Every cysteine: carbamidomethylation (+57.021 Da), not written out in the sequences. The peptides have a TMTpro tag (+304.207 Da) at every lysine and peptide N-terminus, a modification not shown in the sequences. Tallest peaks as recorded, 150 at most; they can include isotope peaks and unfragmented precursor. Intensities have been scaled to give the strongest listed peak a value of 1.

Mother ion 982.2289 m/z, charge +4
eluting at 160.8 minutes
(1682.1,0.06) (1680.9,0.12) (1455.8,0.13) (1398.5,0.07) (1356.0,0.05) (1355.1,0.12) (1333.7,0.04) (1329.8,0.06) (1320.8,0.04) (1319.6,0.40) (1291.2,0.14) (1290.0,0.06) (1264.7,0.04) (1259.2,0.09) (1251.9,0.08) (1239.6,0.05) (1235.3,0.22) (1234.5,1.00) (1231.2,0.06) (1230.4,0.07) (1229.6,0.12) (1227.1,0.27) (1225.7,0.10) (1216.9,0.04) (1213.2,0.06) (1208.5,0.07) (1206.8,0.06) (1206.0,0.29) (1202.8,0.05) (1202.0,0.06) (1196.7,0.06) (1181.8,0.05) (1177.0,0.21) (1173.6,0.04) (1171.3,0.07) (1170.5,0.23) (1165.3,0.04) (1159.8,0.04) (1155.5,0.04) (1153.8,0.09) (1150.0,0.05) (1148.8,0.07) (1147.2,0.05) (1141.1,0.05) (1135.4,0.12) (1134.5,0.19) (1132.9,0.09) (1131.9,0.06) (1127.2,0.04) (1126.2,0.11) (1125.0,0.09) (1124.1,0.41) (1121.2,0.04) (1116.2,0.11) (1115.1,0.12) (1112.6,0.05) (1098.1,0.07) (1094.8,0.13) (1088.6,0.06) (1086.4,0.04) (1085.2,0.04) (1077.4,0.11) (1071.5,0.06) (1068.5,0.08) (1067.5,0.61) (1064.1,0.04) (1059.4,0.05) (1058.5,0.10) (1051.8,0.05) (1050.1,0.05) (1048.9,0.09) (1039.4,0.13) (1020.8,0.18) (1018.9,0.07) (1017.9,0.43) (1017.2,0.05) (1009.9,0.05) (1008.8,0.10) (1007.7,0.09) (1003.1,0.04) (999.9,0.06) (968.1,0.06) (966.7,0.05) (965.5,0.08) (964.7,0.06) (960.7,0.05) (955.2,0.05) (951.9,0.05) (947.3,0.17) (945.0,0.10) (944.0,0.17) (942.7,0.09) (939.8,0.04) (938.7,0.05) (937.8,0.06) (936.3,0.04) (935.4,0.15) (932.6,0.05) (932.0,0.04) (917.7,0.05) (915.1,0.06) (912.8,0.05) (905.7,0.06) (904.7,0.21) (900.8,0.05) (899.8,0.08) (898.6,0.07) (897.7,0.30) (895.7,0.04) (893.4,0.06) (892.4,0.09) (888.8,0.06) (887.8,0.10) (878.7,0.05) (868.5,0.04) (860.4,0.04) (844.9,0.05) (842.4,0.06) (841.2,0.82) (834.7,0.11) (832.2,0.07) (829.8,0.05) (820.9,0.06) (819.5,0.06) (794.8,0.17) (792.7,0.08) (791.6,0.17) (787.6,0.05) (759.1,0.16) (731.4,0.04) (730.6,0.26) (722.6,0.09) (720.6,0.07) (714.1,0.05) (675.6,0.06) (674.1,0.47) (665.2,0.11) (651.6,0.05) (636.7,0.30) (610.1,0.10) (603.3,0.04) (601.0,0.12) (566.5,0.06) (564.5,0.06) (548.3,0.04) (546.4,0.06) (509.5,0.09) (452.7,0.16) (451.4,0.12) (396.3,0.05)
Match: DQTAALLNSAGLGAADLFVLPANCGSSDGCEELER - 99%
Molecular formula: C158[13C]7H266N44[15N]2O60S2
Precursor error: +1.8 ppm
Explained intensity: 43%
Cleavages seen: 21 of 34
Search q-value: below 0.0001
Taxon: Homo sapiens
Precursor neutral mass: 3924.886 Da
Residues the ladder does not order: D1-A4, L7-N8, S9-A10, P21-G25, G29-C30, E32-R35
Ions assigned: 546.4 y4 | 675.6 y5 | 892.4 y7 | 1007.7 y8 | 1094.8 y9 | 1181.8 y10 | 1680.9 y15 | 841.2 y15++ | 897.7 y16++ | 947.3 y17++ | 1020.8 y18++ | 1077.4 y19++ | 1134.5 y20++ | 1170.5 y21++ | 1206.0 y22++ | 1234.5 y23++ | 720.6 b4 | 791.6 b5 | 904.7 b6 | 1131.9 b8 | 1290.0 b10 | 674.1 b11++ | 1067.5 b19++ | 1124.1 b20++ | 935.4 b17-H2O++ | 1008.8 b18-H2O++ | 1058.5 b19-H2O++ | 887.8 b16++ or b6-NH3 | 1017.9 b18++ or b7 | 792.7 b5 iso1 | 893.4 y7 iso1 | 905.7 b6 iso1 | 1682.1 y15 iso1

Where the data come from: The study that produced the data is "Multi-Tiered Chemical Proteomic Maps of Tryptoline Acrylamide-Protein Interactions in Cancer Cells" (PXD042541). Species sampled: Homo sapiens. Experimental condition: strain: Ramos; material: cells. enzyme=trypsin. Which fragmentation method? CID. Low-resolution MS/MS; allow 0.5 m/z on fragment masses.